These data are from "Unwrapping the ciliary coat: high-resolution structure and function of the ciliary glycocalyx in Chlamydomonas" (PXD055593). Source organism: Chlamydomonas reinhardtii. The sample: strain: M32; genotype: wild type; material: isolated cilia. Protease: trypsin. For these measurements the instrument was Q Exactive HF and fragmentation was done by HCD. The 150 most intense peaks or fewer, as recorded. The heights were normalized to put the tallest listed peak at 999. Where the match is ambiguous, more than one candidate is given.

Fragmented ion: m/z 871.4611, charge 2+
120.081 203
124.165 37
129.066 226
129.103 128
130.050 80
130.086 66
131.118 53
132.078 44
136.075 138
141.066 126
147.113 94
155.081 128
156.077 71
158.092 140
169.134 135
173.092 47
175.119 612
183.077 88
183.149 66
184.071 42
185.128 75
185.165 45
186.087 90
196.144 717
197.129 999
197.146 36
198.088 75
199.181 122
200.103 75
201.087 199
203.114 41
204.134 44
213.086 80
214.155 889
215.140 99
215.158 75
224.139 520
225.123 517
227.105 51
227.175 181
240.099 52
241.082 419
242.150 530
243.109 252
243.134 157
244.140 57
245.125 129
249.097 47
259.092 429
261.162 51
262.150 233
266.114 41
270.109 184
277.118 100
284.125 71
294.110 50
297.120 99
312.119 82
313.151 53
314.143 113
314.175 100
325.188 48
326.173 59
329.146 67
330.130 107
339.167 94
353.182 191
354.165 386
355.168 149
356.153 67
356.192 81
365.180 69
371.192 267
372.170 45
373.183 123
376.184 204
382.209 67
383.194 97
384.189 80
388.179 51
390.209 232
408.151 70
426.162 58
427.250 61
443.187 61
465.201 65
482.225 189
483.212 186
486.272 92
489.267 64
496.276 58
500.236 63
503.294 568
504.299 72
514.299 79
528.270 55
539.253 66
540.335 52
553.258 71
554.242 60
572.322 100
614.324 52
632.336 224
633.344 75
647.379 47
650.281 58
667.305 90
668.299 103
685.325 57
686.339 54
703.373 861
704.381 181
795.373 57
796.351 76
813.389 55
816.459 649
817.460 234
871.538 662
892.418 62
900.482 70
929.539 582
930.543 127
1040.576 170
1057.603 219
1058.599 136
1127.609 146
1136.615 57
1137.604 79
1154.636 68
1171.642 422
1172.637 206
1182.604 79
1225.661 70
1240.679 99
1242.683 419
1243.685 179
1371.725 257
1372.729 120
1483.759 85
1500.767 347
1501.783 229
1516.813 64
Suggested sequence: QLEEANQLIAELQSR
Probability: 0.99
Modifications: none
Chemical formula: C73H124N22O27
Precursor mass error: +4.0 ppm
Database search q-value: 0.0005
Protein match: Flagellar associated protein 174 (CHLRE_02g105950v5, A8I439)
Observed mass: 1740.908 Da
Peak identities: 158.092 -> y1-NH3, 173.092 -> int. EA-CO, 175.119 -> y1, 183.077 -> int. EA-H2O, 185.128 -> int. IA, 186.087 -> int. AN, 199.181 -> int. LI-CO, 201.087 -> int. EA, 214.155 -> a2, 215.140 -> int. LE-CO, 215.158 -> a2+i, 224.139 -> b2-H2O, 225.123 -> b2-NH3, 227.175 -> int. LI, 241.082 -> int. EE-H2O, 242.150 -> b2, 243.109 -> int. NQ, 243.134 -> int. LE, 244.140 -> y2-H2O, 245.125 -> y2-NH3, 259.092 -> int. EE, 262.150 -> y2, 312.119 -> int. EEA-H2O, 330.130 -> int. EEA, 353.182 -> b3-H2O, 354.165 -> b3-NH3, 355.168 -> b3-NH3+i, 356.192 -> int. NQL, 371.192 -> b3, 373.183 -> y3-NH3, 390.209 -> y3, 443.187 -> int. EANQ, 482.225 -> b4-H2O, 483.212 -> b4-NH3, 486.272 -> y4-NH3, 500.236 -> b4, 503.294 -> y4, 504.299 -> y4+i, 553.258 -> b5-H2O, 554.242 -> b5-NH3, 614.324 -> y5-H2O, 632.336 -> y5, 633.344 -> y5+i, 667.305 -> b6-H2O, 703.373 -> y6, 704.381 -> y6+i, 796.351 -> b7-NH3, 816.459 -> y7, 817.460 -> y7+i, 929.539 -> y8, 930.543 -> y8+i, 1040.576 -> y9-NH3, 1057.603 -> y9, 1058.599 -> y9+i, 1171.642 -> y10, 1172.637 -> y10+i, 1225.661 -> y11-NH3, 1242.683 -> y11, 1243.685 -> y11+i, 1371.725 -> y12, 1372.729 -> y12+i, 1500.767 -> y13, 1501.783 -> y13+i